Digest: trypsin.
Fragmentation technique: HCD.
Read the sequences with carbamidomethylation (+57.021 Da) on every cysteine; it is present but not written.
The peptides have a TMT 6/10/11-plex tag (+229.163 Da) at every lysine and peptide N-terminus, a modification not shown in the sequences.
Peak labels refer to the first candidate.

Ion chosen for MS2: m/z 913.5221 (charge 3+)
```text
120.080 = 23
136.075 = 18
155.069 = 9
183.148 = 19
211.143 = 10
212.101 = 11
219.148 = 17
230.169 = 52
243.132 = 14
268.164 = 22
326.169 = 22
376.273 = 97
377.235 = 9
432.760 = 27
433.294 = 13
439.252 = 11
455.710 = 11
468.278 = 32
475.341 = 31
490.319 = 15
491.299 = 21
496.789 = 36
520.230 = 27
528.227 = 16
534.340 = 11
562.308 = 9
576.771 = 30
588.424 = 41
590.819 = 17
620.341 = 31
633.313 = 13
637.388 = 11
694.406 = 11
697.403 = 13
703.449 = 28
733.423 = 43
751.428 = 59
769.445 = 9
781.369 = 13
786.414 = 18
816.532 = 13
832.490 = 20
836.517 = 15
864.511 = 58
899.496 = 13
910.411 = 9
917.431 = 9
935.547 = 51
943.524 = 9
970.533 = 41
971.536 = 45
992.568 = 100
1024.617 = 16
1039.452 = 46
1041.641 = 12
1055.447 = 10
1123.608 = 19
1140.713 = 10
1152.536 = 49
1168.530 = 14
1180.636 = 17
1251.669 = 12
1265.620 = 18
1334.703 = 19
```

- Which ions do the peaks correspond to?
  376.273 -> y1+ +K | 475.341 -> y2+ +V | 588.424 -> y3+ +L | 703.449 -> y4+ +D | 816.532 -> y5+ +L | 1041.641 -> y7+ +QP | 1140.713 -> y8+ +V | 377.235 -> b1+ +F | 490.319 -> b2+ +L | 637.388 -> b3+ +F | 694.406 -> b4+ +G | 751.428 -> b5+ +G | 864.511 -> b6+ +L | 935.547 -> b7+ +A | 992.568 -> b8+ +G | 1123.608 -> b9+ +M | 1180.636 -> b10+ +G | 1251.669 -> b11+ +A | 1024.617 -> y7-NH3+ | 733.423 -> b5-H2O+ | 1334.703 -> b12-H2O+ | 836.517 -> a6+ | 183.148 -> PL-CO internal | 211.143 -> PL internal | 326.169 -> PLD internal | 439.252 -> PLDL internal | 120.080 -> imm. F | 230.169 -> tag ion

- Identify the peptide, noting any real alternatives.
    FLFGGLAGMGATVFVQPLDLVK | 99%

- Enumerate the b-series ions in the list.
  b1, b2, b3, b4, b5, b6, b7, b8, b9, b10 and b11.